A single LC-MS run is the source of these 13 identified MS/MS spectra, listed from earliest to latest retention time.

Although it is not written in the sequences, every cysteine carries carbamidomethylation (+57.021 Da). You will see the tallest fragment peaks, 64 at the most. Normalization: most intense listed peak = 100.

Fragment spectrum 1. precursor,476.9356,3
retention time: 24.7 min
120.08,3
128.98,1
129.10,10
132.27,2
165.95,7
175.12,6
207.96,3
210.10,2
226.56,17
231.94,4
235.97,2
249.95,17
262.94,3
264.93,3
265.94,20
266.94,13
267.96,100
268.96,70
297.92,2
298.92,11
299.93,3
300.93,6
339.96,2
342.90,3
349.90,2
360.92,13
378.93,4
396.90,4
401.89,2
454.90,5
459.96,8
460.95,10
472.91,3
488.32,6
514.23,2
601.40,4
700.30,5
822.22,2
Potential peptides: {"RNENADKLSLLR": "90%"}
Molecular formula: C59H105N21O20
Calculated monoisotopic mass: 1427.7845 Da
Bonds covered: 5 of 11
Protein: Protein kinase domain-containing protein (FOMPIDRAFT_1154493, S8ESK7)
Residues: 211-222
Matched peaks: y1 = 175.12; y4 = 488.32; b4 = 514.23; y5 = 601.40; b6 = 700.30

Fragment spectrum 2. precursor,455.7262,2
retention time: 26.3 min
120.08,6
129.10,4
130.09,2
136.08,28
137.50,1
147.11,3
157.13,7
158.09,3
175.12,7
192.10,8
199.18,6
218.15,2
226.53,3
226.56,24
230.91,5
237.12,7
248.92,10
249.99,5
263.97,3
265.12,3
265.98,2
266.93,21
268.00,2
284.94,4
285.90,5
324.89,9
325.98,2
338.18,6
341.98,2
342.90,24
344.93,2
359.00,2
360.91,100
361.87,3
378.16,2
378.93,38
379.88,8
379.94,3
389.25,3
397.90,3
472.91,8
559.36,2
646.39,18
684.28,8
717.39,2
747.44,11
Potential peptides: {"ILCADYR": "85%"}
Molecular formula: C39H63N11O12S
Calculated monoisotopic mass: 909.4378 Da
Bonds covered: 3 of 6
Matched peaks: imm(Y) = 136.08; y1-NH3 = 158.09; y1 = 175.12; a2 = 199.18; y2 = 338.18; y5 = 684.28

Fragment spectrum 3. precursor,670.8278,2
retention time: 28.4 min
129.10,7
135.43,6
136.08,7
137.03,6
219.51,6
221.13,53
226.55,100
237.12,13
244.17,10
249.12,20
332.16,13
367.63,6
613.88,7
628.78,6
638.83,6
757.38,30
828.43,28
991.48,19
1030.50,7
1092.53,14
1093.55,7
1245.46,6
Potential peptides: {"TFTYAGAEQQPK": "90%"}
Molecular formula: C60H89N15O20
Calculated monoisotopic mass: 1339.6408 Da
Bonds covered: 5 of 11
Matched peaks: y1-H2O = 129.10; imm(Y) = 136.08; a2 = 221.13; y2 = 244.17; b2 = 249.12; b3-H2O = 332.16; y7 = 757.38; y8 = 828.43; y9 = 991.48; y10 = 1092.53

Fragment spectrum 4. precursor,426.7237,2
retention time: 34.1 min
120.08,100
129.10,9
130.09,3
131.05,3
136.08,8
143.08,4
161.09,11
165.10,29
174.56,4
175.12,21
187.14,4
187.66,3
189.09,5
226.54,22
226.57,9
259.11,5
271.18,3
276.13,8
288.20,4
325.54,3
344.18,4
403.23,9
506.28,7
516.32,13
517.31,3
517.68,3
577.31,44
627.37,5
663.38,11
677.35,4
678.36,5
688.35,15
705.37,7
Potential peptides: {"FQASMLR": "99%"}
Molecular formula: C37H61N11O10S
Calculated monoisotopic mass: 851.4324 Da
Bonds covered: 5 of 6
Protein: Eukaryotic translation initiation factor 3 subunit H (FOMPIDRAFT_1114837, S8EKR7)
Residues: 106-112
Matched peaks: imm(F) = 120.08; y1 = 175.12; b2-NH3 = 259.11; y2-NH3 = 271.18; b2 = 276.13; y2 = 288.20; y6-H2O 2+ = 344.18; y4 = 506.28; y5 = 577.31; y6-NH3 = 688.35; y6 = 705.37

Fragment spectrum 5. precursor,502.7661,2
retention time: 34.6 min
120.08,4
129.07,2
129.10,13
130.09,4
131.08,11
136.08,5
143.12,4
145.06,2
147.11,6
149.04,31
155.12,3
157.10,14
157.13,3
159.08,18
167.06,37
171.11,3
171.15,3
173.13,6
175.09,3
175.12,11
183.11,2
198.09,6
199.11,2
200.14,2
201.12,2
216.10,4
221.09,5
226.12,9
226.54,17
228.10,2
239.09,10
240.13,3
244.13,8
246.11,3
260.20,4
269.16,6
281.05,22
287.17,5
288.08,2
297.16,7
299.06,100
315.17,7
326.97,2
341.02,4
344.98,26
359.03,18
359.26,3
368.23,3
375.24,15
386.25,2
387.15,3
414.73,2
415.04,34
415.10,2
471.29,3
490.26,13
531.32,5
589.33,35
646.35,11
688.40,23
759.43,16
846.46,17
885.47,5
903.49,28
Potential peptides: {"TGSLDGDVLK": "99%"}
Molecular formula: C42H73N11O17
Calculated monoisotopic mass: 1003.5186 Da
Bonds covered: 8 of 9
Protein: Uncharacterized protein (FOMPIDRAFT_1063307, S8EX32)
Residues: 323-332
Matched peaks: y1-H2O = 129.10; y1-NH3 = 130.09; a2 = 131.08; y1 = 147.11; b2 = 159.08; b3-H2O = 228.10; b3 = 246.11; y2 = 260.20; y6-NH3 2+ = 315.17; y3 = 359.26; y8-H2O 2+ = 414.73; y5 = 531.32; y6 = 646.35; y7 = 759.43; y8 = 846.46; y9-H2O = 885.47; y9 = 903.49
Apparently also in the isolation window: VGSAVVDSLR [z=2] - b2 = 157.10; y1 = 175.12; b3 = 244.13; y3 = 375.24; y4 = 490.26; y5 = 589.33

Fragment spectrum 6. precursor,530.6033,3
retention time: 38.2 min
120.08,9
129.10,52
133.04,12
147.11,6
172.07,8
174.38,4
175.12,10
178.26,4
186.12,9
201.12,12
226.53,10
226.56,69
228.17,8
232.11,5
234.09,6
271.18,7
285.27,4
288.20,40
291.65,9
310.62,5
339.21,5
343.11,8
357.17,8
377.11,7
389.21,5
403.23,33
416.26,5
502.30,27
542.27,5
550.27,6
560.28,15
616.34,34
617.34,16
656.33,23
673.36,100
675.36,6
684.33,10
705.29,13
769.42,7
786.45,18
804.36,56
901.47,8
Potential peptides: {"VKEACTDLGNVDRL": "99%"}
Molecular formula: C65H112N20O24S
Calculated monoisotopic mass: 1588.7879 Da
Bonds covered: 8 of 13
Protein: Fructose-bisphosphate aldolase (FOMPIDRAFT_1050906, S8FLI7)
Residues: 343-356
Matched peaks: imm(C(cam)) = 133.04; int. GN = 172.07; b2 = 228.17; y2-NH3 = 271.18; y2 = 288.20; b3-H2O = 339.21; int. CTD = 377.11; y3 = 403.23; y4 = 502.30; y5 = 616.34; y6-NH3 = 656.33; y6 = 673.36; y7-NH3 = 769.42; y7 = 786.45; b7 = 804.36; y8 = 901.47

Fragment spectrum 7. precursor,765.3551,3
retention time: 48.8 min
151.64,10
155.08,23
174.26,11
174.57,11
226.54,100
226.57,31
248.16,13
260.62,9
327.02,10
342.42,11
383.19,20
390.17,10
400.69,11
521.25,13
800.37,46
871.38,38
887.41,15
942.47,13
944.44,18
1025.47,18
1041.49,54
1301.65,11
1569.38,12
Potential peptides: {"FTHWNNAPGVEPGSPEYYTK": "90%"}
Molecular formula: C106H144N26O32
Calculated monoisotopic mass: 2293.0440 Da
Bonds covered: 7 of 19
Matched peaks: int. PG = 155.08; y2 = 248.16; int. PGVE = 383.19; int. PEY = 390.17; y6 2+ = 400.69; y9 2+ = 521.25; y6 = 800.37; b7 = 871.38; y7 = 887.41; y8 = 944.44; b9 = 1025.47; y9 = 1041.49

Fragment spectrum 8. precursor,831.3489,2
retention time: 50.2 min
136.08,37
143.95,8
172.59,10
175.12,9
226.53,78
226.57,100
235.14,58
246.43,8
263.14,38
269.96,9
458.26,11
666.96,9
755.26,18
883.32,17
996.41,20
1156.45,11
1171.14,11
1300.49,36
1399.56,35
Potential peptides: {"YVVGSCLQCEMCR": "99%"}
Molecular formula: C66H108N20O22S4
Calculated monoisotopic mass: 1660.6830 Da
Bonds covered: 7 of 12
Matched peaks: imm(Y) = 136.08; y1 = 175.12; a2 = 235.14; b2 = 263.14; y5 = 755.26; y6 = 883.32; y7 = 996.41; y8 = 1156.45; y10 = 1300.49; y11 = 1399.56

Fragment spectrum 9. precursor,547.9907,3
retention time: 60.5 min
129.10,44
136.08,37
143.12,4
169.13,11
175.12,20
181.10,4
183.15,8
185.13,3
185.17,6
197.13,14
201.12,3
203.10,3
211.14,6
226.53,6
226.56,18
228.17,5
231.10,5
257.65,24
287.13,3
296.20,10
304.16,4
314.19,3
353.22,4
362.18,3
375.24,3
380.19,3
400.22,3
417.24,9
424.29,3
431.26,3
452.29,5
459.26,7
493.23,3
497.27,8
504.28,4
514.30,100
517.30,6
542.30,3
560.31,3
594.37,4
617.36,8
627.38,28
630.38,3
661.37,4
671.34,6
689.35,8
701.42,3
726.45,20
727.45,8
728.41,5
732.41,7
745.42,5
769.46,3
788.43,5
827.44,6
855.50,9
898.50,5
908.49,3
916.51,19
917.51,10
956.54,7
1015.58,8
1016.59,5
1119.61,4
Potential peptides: {"VKPVVYTEVLPLER": "99%"}
Molecular formula: C77H128N18O21
Calculated monoisotopic mass: 1640.9501 Da
Bonds covered: 11 of 13
Protein: NAD-binding protein (FOMPIDRAFT_159638, S8FUZ9)
Residues: 292-305
Matched peaks: imm(Y) = 136.08; int. PV-CO = 169.13; y1 = 175.12; int. PV = 197.13; int. TE-CO = 203.10; b2-NH3 = 211.14; b2 = 228.17; int. TE = 231.10; y4 2+ = 257.65; y2-NH3 = 287.13; int. PVV = 296.20; y2 = 304.16; y5 2+ = 314.19; y3-NH3 = 400.22; y3 = 417.24; b4 = 424.29; int. PVVY = 459.26; int. VYTE = 493.23; y4-NH3 = 497.27; y4 = 514.30; y9 2+ = 560.31; y5 = 627.38; int. PVVYTE = 689.35; y6 = 726.45; b7-H2O = 769.46; y7 = 855.50; b8-H2O = 898.50; b8 = 916.51; y8 = 956.54; b9 = 1015.58; y9 = 1119.61
Apparently also in the isolation window: HIEPALAYQLELSR [z=3] - y3 = 375.24; b3 = 380.19; y4 = 504.28; b6 = 661.37; b7 = 732.41; y6 = 745.42; y7 = 908.49

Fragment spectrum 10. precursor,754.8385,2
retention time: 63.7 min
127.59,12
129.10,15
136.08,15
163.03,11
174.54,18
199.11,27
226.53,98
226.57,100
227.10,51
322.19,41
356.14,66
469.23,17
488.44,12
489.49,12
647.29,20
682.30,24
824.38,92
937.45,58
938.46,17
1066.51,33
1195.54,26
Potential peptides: {"ESPEELAAMNDFR": "99%"}
Molecular formula: C63H97N17O24S
Calculated monoisotopic mass: 1507.6613 Da
Bonds covered: 6 of 12
Matched peaks: y2 = 322.19; int. PEE = 356.14; y8 2+ = 469.23; y5 = 682.30; y7 = 824.38; y8 = 937.45; y9 = 1066.51; y10 = 1195.54

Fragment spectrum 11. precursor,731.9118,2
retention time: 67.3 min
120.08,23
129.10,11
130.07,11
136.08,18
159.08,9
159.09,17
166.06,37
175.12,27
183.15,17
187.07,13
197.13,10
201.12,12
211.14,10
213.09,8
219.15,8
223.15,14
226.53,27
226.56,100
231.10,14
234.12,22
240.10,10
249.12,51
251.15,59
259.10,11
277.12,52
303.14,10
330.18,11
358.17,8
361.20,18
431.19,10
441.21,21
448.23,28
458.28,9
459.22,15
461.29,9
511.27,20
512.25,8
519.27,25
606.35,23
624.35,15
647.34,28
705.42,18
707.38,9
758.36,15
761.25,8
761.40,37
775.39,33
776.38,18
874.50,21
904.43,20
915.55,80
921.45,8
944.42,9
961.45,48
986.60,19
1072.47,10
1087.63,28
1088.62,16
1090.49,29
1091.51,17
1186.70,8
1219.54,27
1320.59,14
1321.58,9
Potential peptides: {"EFVTAPIVGTTSLK": "90%"}
Molecular formula: C67H111N15O21
Calculated monoisotopic mass: 1461.8079 Da
Bonds covered: 6 of 13
Matched peaks: imm(F) = 120.08; y1-H2O = 129.10; a2 = 249.12; b2 = 277.12; b3-H2O = 358.17; y9 2+ = 458.28; b4-H2O = 459.22; y6 = 606.35; y7 = 705.42; y9 = 915.55; y10 = 986.60; y11 = 1087.63; y12 = 1186.70
Apparently also in the isolation window: IHPIWNLTEEGEQQASWR [z=3] - y1 = 175.12; b2 = 251.15; y2 = 361.20; y3 = 448.23; b4 = 461.29; y4 = 519.27; y6 = 775.39; b7 = 874.50; y7 = 904.43; y8 = 961.45; y10 = 1219.54; y11 = 1320.59

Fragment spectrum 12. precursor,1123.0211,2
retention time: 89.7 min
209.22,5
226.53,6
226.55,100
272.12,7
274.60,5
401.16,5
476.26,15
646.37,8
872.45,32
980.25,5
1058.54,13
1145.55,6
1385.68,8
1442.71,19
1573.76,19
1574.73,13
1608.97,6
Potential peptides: {"AAEEDGVMGGGNVWPEGLPGFR": "90%"}
Molecular formula: C98H145N27O32S
Calculated monoisotopic mass: 2244.0270 Da
Bonds covered: 9 of 21
Protein: Fe2OG dioxygenase domain-containing protein (FOMPIDRAFT_1170056, S8DS29)
Residues: 131-152
Matched peaks: b3 = 272.12; b4 = 401.16; y4 = 476.26; y6 = 646.37; y8 = 872.45; y9 = 1058.54; y13 = 1385.68; y14 = 1442.71; y15 = 1573.76

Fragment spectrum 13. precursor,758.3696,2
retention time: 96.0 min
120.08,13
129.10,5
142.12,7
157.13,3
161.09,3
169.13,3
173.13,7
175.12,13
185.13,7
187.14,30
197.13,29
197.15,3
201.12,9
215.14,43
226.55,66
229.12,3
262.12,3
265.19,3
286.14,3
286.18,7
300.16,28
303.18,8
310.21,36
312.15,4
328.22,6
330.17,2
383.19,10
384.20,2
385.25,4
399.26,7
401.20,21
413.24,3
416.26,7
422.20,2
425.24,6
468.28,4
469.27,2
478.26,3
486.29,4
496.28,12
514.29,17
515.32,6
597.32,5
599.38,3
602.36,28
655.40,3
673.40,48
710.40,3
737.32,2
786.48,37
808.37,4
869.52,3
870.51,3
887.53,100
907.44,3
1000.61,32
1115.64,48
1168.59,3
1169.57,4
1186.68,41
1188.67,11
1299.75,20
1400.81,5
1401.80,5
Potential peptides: {"SLFGGFVAWEMGSK": "90%"}
Molecular formula: C71H102N16O19S
Calculated monoisotopic mass: 1514.7228 Da
Bonds covered: 5 of 13
Matched peaks: imm(F) = 120.08; y1-H2O = 129.10; a2 = 173.13; b2 = 201.12; y4 = 422.20; y6 = 737.32; y7 = 808.37; y8 = 907.44

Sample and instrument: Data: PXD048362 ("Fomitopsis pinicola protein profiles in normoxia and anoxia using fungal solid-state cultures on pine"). Sample: Fomitopsis pinicola. For digestion, trypsin was used. The measurements were made on Orbitrap Exploris 480.